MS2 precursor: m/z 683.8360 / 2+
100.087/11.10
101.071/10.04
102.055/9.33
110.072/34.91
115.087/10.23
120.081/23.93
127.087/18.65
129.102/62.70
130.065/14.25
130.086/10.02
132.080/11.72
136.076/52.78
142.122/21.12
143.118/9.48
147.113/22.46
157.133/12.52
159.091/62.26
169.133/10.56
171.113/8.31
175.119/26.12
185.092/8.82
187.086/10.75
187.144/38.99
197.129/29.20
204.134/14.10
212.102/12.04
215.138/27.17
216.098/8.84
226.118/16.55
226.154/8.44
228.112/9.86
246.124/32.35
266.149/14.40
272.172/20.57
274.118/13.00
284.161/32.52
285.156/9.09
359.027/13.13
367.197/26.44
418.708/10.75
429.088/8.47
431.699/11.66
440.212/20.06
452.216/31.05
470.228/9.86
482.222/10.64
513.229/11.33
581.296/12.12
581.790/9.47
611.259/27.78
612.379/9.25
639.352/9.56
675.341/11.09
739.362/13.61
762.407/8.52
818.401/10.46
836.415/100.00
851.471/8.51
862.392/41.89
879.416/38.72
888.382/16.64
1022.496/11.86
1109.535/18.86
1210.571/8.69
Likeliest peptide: unknown

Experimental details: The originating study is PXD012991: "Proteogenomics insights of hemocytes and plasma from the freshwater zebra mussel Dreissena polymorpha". Species of origin: Dreissena polymorpha. Protease for the digest: trypsin. Spectra from Q Exactive.